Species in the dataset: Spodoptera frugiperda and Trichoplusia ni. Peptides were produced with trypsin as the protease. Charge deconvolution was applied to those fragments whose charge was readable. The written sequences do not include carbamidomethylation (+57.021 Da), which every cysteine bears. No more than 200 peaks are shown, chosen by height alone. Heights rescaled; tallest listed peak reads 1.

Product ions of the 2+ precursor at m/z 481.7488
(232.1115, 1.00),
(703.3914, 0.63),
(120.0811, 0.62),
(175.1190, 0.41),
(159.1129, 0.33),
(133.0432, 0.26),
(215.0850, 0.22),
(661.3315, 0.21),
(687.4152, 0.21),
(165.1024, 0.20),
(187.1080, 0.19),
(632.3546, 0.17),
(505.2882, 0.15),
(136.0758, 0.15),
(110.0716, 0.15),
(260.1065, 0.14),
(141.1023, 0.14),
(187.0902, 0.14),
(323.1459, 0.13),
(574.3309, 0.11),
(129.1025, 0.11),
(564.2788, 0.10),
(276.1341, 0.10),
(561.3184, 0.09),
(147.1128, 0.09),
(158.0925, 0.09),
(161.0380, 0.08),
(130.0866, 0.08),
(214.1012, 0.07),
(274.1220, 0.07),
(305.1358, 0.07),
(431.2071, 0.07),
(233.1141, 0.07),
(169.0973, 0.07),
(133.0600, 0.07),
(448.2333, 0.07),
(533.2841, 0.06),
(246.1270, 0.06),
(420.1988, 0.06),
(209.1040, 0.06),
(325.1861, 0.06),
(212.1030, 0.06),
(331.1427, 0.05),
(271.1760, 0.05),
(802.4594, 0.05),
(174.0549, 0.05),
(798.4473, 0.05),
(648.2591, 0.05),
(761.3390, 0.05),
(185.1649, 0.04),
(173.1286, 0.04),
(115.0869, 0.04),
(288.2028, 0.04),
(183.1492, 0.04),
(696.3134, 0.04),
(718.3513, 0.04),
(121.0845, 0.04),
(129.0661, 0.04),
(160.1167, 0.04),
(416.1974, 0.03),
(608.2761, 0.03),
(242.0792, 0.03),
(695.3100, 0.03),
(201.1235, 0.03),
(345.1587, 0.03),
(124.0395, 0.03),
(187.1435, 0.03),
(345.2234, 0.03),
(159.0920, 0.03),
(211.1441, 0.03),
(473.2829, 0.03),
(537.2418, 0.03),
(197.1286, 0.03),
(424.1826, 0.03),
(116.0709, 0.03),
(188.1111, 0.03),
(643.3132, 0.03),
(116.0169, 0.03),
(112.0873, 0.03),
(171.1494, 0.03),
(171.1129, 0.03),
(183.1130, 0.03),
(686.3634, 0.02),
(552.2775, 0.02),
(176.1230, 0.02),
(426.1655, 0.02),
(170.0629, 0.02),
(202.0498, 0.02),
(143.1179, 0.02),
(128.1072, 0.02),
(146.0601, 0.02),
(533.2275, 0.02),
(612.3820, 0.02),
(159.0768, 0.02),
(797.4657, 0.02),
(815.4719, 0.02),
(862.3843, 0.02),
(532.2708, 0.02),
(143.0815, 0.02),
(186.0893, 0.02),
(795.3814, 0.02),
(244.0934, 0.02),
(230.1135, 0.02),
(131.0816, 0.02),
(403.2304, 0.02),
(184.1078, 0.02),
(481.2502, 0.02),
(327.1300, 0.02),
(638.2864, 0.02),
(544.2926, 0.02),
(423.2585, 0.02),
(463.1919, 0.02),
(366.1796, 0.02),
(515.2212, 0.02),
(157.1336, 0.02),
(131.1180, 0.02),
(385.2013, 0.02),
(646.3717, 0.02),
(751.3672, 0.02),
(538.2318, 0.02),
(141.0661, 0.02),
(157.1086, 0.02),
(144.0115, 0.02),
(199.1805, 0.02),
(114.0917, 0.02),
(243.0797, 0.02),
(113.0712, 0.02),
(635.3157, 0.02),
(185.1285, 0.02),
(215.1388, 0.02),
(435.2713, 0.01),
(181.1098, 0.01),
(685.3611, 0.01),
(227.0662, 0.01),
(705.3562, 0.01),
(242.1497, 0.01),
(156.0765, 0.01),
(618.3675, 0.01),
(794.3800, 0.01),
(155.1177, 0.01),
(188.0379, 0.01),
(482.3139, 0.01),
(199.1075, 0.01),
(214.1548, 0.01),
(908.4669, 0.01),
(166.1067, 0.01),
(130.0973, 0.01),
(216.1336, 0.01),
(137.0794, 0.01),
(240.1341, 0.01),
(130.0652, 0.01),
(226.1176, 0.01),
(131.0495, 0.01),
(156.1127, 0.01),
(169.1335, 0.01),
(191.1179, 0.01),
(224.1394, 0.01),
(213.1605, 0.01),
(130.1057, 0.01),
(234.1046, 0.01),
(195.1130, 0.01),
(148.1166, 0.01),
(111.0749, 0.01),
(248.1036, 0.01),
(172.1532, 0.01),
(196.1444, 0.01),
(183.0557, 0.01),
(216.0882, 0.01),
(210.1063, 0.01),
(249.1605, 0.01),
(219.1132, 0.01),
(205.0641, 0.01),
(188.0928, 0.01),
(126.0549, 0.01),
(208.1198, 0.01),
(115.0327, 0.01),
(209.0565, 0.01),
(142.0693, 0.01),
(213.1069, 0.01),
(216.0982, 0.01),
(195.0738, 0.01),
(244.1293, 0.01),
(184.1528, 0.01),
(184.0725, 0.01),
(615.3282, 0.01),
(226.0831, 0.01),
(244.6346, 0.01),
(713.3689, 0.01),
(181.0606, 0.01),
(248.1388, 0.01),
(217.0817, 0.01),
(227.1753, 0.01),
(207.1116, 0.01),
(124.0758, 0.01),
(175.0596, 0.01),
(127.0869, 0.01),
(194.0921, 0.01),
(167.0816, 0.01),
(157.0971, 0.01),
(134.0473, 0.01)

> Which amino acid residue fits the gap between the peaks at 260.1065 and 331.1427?
The observed gap, 71.0362, agrees with the residue mass of alanine (A), 71.0371.

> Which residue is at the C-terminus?
Arginine, symbol R.

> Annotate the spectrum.
175.1190,y1
288.2028,y2
448.2333,y3
561.3184,y4
632.3546,y5
703.3914,y6
802.4594,y7
260.1065,b2
331.1427,b3
157.1086,y1-H2O
158.0925,y1-NH3
271.1760,y2-NH3
431.2071,y3-NH3
544.2926,y4-NH3
615.3282,y5-NH3
686.3634,y6-NH3
133.0432,a1
232.1115,a2
242.1497,internal VAA
345.1587,internal ALC
416.1974,internal AALC
112.0873,immonium R-NH3
134.0473,a1 iso1
176.1230,y1 iso1
233.1141,a2 iso1

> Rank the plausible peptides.
CVAALCLR [99%]

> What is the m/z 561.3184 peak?
The ion at m/z 561.3184 is y4, corresponding to the last 4 residues (LCLR), charge 1+.

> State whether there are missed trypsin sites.
None present.

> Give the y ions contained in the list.
y1, y2, y3, y4, y5, y6 and y7.

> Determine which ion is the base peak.
The annotation at m/z 232.1115 is a2, which stands for the first 2 residues (CV), charge 1+, minus CO.